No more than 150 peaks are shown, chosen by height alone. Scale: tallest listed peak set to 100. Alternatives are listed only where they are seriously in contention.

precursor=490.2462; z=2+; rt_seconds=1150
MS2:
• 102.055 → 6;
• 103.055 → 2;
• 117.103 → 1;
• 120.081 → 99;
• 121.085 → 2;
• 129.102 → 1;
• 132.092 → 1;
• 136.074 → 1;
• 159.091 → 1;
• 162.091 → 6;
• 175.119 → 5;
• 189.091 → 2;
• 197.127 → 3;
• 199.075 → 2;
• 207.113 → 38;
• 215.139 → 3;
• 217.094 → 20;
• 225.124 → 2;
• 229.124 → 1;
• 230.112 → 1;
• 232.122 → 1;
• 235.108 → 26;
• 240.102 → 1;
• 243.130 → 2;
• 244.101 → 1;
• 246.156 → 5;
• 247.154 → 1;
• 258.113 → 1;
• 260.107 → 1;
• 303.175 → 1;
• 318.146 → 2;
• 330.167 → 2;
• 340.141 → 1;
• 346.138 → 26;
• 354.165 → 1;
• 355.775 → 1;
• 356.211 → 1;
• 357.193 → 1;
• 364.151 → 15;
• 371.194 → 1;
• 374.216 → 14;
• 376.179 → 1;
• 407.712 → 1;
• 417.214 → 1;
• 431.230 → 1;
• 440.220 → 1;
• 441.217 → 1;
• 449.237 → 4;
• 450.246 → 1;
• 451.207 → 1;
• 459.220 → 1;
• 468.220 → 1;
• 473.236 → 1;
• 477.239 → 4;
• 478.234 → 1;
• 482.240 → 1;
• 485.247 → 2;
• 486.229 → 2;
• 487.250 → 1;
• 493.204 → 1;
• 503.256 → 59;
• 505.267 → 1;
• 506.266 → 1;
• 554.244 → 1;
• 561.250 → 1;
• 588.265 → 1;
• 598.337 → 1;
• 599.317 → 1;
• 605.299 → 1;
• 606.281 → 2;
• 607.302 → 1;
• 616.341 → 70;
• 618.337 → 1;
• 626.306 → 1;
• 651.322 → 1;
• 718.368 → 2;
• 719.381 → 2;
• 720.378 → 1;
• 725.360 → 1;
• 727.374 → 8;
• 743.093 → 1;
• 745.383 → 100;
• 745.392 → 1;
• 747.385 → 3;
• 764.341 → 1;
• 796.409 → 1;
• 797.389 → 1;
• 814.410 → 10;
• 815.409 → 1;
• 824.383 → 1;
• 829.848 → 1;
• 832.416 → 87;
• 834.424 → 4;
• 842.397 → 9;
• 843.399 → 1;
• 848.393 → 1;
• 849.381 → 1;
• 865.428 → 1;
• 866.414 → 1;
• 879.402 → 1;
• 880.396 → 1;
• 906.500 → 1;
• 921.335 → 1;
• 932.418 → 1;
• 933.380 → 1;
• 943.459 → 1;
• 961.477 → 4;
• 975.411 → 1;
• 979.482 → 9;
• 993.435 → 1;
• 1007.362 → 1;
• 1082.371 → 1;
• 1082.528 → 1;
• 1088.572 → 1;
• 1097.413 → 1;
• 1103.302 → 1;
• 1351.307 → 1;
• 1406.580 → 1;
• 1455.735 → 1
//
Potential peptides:
1. FSEIEQAR (99%)
Mods: none; Molecular formula: C42H66N12O15; Calculated mass: 978.4771 Da; Matched intensity: 87%; Cleavages seen: 7 of 7; Order not shown by the fragments: none
Identified fragments:
y1	175.119
y2	246.156
y3	374.216
y4	503.256
y5	616.341
y6	745.383
y7	832.416
b2	235.108
b3	364.151
b4	477.239
b5	606.281
y4-H2O	485.247
y4-NH3	486.229
y4-H2O^2+	243.130
y5-NH3	599.317
y6-H2O	727.374
y7-H2O	814.410
b2-H2O	217.094
b3-H2O	346.138
b4-H2O	459.220
b5-H2O	588.265
a2	207.113
a4	449.237
precursor	979.482
internal SEI	330.167
internal IEQ	371.194
imm E	102.055
imm F	120.081
imm F isotope	121.085
y7-H2O isotope	815.409

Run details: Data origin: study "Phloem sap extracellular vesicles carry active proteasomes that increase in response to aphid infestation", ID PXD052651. Taxonomy: Cucumis melo var. momordica. Proteolysis was carried out with trypsin. The measurements were made on TripleTOF 5600.